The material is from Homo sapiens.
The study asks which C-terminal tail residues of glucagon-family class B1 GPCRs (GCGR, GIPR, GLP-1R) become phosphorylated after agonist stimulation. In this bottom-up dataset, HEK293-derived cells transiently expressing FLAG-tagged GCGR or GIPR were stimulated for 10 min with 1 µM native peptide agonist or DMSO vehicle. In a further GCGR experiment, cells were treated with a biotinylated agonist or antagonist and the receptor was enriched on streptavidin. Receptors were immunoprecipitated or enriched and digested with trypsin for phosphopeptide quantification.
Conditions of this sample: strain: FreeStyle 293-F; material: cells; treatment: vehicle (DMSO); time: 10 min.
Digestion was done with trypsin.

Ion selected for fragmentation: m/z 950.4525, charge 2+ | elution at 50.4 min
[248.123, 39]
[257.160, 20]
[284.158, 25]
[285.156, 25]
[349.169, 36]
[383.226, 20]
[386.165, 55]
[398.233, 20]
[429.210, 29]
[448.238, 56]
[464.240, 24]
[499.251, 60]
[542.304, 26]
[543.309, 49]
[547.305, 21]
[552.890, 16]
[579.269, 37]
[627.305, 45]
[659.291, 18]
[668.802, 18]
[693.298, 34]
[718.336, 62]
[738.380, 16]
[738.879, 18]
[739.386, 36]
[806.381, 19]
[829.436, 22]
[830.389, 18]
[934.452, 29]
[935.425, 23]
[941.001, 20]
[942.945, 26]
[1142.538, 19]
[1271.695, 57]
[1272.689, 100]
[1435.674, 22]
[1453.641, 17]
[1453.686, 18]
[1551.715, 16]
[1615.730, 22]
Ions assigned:
y2 248.123
y3 349.169
y4 448.238
y5 547.305
b5 693.298
b6 806.381
b7 935.425
b13 1551.715
Putative peptide: YWSQQIEESTTVVTTQ
Estimated probability: 0.90
Mods: none
Error: +0.3 ppm
Explained intensity: 20%
Bonds covered: 7 of 15
Protein's organism: Homo sapiens
Precursor neutral mass: 1898.890 Da